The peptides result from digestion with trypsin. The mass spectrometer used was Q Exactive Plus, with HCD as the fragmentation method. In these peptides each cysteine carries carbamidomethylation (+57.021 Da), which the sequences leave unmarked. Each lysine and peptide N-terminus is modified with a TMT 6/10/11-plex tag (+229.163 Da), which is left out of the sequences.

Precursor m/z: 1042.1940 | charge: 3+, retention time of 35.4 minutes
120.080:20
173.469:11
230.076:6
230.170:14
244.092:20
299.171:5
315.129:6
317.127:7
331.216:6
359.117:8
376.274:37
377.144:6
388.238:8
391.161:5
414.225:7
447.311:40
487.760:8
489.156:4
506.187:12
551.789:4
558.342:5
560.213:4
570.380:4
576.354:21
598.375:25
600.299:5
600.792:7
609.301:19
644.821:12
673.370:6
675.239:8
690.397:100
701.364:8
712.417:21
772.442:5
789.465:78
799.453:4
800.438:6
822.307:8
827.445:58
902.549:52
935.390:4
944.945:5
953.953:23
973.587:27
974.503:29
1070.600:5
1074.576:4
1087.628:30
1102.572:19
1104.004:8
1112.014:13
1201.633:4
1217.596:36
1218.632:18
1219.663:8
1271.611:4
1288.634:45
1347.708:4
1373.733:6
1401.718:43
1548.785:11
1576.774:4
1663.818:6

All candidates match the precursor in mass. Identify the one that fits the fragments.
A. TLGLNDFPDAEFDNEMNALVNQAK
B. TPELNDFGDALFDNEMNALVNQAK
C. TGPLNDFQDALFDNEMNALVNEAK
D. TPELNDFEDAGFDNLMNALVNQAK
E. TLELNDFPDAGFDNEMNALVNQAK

Choice C, TGPLNDFQDALFDNEMNALVNEAK.

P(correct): 0.99
Identified fragments:
* 690.397 = y_4
* 789.465 = y_5
* 827.445 = b_6
* 902.549 = y_6
* 1288.634 = b_10
* 1401.718 = b_11
* 447.311 = y_2
* 376.274 = y_1
* 1217.596 = b_9
* 1087.628 = y_8
* 974.503 = b_7
* 973.587 = y_7
* 598.375 = b_4
* 712.417 = b_5
* 576.354 = y_3
* 244.092 = internal QD
* 120.080 = imm(F)
* 1102.572 = b_8
* 230.170 = whole tag
* 506.187 = internal DFQD
* 1548.785 = b_12
* 388.238 = b_2
* 359.117 = internal DNE
* 317.127 = internal MNA
* 1663.818 = b_13
* 377.144 = internal NDF
* 673.370 = y_4-NH3
* 315.129 = internal QDA
* 230.076 = internal ND
* 331.216 = b_1
* 772.442 = y_5-NH3
* 558.342 = y_3-H2O
* 1070.600 = y_8-NH3
* 391.161 = internal DFQ
* 299.171 = internal NAL
* 1347.708 = y_10
* 1074.576 = a_8
* 1576.774 = y_12
* 1271.611 = b_10-NH3
* 799.453 = a_6
* 1201.633 = y_9-NH3
* 570.380 = a_4